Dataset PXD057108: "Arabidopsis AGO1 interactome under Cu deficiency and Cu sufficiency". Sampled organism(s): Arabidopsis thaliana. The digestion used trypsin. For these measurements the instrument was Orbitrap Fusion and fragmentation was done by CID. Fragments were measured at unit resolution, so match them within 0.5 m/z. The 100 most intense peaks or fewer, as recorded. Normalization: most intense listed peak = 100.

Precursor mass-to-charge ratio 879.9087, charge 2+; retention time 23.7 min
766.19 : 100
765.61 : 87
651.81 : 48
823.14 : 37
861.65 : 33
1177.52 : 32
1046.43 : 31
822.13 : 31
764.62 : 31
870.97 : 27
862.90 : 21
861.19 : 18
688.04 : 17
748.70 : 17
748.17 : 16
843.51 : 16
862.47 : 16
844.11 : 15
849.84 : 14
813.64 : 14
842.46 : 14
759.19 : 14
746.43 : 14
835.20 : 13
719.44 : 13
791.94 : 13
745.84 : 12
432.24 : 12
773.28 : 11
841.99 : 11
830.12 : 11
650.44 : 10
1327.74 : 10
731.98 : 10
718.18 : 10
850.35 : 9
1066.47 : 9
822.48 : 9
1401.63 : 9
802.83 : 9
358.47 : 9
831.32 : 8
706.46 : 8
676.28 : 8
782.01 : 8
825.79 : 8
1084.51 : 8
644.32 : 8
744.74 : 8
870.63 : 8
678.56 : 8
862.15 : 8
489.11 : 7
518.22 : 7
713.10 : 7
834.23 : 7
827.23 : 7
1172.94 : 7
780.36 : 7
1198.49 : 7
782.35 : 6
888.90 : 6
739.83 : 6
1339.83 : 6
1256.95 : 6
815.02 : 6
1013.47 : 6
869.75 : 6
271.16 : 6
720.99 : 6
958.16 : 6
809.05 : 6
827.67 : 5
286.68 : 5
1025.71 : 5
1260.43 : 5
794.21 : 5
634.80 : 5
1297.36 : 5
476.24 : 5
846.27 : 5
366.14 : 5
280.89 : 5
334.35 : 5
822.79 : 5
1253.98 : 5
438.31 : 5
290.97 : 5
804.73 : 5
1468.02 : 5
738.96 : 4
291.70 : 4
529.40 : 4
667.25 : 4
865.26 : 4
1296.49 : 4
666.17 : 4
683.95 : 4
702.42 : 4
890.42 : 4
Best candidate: AQSASHMELENEKER [0.99]
Molecular formula: C70H115N23O28S
Theoretical neutral mass: 1757.8003 Da
Mass error: +1.5 ppm
Cleavages seen: 8 of 14
Residues the ladder does not order: A1-Q2, S3-A4, S5-H6, L9-E10, K13-R15
Marked peaks: 432.24 [y3], 780.36 [y13++], 842.46 [b8], 870.97 [prec-H2O++], 1046.43 [y8], 1066.47 [b10-H2O], 1084.51 [b10], 1177.52 [y9], 1198.49 [b11], 1296.49 [y10-H2O], 1327.74 [b12], 1401.63 [y11]